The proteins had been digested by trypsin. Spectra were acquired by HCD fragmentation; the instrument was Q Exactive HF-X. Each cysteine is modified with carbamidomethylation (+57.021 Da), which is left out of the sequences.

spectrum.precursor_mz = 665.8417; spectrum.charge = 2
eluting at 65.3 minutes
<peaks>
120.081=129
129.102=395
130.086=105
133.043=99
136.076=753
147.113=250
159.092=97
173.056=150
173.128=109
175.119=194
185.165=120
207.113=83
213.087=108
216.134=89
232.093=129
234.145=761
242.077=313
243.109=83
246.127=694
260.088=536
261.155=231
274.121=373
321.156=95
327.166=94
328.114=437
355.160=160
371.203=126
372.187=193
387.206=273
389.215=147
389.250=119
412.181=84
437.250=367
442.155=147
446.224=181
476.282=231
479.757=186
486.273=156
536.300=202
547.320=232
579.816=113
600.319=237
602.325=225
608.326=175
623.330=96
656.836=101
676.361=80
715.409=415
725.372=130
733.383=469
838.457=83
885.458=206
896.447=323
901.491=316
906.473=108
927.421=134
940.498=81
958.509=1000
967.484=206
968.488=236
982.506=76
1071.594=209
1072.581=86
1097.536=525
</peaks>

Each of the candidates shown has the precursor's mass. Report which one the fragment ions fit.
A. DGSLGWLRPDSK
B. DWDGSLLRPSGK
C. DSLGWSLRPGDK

A, peptide DGSLGWLRPDSK. Matched b and y ions stand at 17 for A, 2 for B and 4 for C.

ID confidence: 0.99
Peak annotations: y_8 = 958.509 | y_2 = 234.145 | b_3 = 260.088 | b_10 = 1097.536 | y_6 = 715.409 | y_1-H2O = 129.102 | y_7 = 901.491 | b_3-H2O = 242.077 | y_1 = 147.113 | y_5 = 602.325 | y_9 = 1071.594 | b_8 = 885.458 | y_9^2+ = 536.300 | y_8^2+ = 479.757 | y_4 = 446.224 | y_11^2+ = 608.326 | b_4-H2O = 355.160 | b_2 = 173.056 | a_3 = 232.093 | y_10^2+ = 579.816 | PD internal = 213.087 | y_1-NH3 = 130.086 | parent-H2O^2+ = 656.836 | W immonium = 159.092 | y_2-H2O = 216.134 | b_5-H2O = 412.181 | y_8-H2O = 940.498 | b_9 = 982.506